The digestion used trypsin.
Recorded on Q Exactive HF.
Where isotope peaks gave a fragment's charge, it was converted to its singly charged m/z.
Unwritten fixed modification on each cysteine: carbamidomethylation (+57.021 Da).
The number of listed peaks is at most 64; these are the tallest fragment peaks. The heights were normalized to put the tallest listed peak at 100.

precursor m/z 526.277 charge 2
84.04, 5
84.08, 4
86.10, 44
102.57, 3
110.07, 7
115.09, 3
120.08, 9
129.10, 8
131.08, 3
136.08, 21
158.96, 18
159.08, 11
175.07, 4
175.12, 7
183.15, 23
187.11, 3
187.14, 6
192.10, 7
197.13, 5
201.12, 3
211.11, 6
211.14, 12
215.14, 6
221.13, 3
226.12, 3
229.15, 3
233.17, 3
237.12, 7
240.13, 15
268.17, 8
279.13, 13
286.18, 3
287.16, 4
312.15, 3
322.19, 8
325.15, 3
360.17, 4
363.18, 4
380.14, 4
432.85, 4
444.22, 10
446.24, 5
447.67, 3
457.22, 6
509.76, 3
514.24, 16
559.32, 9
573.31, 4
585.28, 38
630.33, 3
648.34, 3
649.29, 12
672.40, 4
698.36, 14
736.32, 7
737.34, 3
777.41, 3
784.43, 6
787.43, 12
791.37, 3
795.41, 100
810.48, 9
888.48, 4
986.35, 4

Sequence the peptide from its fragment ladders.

Precursor at m/z 526.277 and 2+, hence neutral mass 1050.539 Da.

y ladder, starting at 19.018 for water plus a proton, read from the C-terminus:
y1 175.12: +156.10 = R
y ion 446.24: +271.12 = maybe D + R; order not shown
y ion 559.32: +113.08 = L/I
y ion 672.40: +113.08 = L/I
y ion 787.43: +115.03 = D
y ion 888.48: +101.05 = T
Going from the last y ion to the whole peptide (MH+): 163.07 = Y

These singly charged ions give only part of the sequence: YTDLL{271.12}R. L stands for leucine or isoleucine, which have the same mass.

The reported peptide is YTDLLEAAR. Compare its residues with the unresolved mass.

EAA weighs 271.117, for the gap of 271.12.
Whole peptide: calculated 1050.535 Da, measured 1050.539.

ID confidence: 0.99
Annotated peaks: imm(E-H2O) (84.04); imm(L/I) (86.10); imm(Y) (136.08); y1 (175.12); a2 (237.12); b3 (380.14); y4 (446.24); y5 (559.32); y6 (672.40); y7 (787.43); y8 (888.48)